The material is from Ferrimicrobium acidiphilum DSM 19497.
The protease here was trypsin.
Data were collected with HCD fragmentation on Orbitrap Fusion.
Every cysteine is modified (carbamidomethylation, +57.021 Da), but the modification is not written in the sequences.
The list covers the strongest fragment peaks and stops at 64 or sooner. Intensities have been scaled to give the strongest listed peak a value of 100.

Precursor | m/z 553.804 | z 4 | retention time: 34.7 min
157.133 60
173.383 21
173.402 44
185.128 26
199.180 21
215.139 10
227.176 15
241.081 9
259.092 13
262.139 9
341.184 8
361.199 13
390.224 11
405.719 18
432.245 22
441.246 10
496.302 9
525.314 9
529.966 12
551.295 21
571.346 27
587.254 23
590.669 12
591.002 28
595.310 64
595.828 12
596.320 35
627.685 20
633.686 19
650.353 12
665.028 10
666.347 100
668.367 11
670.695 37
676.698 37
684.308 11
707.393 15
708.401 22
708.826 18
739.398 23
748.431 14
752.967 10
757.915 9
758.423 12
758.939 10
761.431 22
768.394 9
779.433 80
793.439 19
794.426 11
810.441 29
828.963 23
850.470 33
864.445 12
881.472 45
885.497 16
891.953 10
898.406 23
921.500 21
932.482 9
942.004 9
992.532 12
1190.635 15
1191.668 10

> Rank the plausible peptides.
ALEELAATHAVDVLAHPDLVK, probability 0.99

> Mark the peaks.
571.346 [y5] | 708.401 [y6] | 779.433 [y7] | 390.224 [y7^2+] | 496.302 [y9^2+] | 707.393 [y13^2+] | 757.915 [y14^2+] | 793.439 [y15^2+] | 828.963 [y16^2+] | 885.497 [y17^2+] | 590.669 [y17^3+] | 633.686 [y18^3+] | 676.698 [y19^3+] | 185.128 [b2] | 761.431 [y7-H2O] | 157.133 [a2] | 758.423 [y14^2+ M+1]

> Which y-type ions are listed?
y5, y6, y7, y9, y13, y14, y15, y16, y17, y18 and y19.

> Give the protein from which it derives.
Histidinol-phosphatase (FEAC_18500, A0A0D8FTC4), residues 168 to 188.